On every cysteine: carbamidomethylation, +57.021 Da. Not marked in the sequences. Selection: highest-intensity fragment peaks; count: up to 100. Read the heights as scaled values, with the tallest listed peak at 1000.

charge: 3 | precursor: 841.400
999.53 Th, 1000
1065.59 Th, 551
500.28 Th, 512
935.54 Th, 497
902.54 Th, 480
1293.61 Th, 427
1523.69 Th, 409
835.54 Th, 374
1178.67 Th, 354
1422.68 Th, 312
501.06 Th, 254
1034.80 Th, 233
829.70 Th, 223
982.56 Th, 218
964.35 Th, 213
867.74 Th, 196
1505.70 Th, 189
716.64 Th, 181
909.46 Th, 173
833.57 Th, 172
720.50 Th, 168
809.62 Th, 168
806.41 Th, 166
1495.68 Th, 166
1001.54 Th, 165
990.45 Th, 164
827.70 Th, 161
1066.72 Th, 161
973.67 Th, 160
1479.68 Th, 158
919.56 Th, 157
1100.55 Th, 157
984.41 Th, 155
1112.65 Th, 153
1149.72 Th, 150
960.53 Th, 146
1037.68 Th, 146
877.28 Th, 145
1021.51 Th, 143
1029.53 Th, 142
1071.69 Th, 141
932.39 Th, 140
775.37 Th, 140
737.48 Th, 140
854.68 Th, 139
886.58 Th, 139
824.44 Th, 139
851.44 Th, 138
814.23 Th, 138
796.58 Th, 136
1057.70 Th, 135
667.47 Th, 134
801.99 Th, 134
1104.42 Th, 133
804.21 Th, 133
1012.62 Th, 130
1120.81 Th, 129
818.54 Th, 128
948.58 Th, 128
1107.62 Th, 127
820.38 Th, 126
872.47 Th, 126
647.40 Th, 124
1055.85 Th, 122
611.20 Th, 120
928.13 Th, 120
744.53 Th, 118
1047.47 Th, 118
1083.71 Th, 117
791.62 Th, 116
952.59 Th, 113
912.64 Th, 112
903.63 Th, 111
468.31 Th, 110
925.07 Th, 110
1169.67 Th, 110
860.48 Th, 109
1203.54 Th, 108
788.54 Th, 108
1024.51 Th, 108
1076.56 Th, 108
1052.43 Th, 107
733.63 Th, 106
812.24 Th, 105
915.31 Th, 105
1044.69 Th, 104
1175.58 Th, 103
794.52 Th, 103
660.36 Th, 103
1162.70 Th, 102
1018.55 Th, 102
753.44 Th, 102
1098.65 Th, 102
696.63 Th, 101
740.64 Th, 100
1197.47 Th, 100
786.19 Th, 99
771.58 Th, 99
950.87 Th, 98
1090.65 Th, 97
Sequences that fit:
- TYRWLDTELDETPPARPVTDM[Oxidation] (80%)
- TYRWLDTELDETPP[Oxidation]ARPVTDM (5%)
- TYRWLDTELDETPPARP[Oxidation]VTDM (5%)
Neutral mass: 2521.178 Da
Peak annotations under the best match:
902.54	y8
999.53	y9
500.28	y9^2
1100.55	y10
720.50	b5
1065.59	b8
1178.67	b9
1293.61	b10
647.40	b10^2
1422.68	b11
1523.69	b12
1021.51	b17^2
982.56	y9-NH3
903.63	y8 M+1
1066.72	b8 M+1

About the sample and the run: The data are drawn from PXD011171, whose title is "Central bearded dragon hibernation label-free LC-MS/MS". Origin (species): Pogona vitticeps. Peptides were generated by digestion with trypsin. Source instrument: Orbitrap Fusion Lumos. Fragment m/z values are accurate only to about 0.5.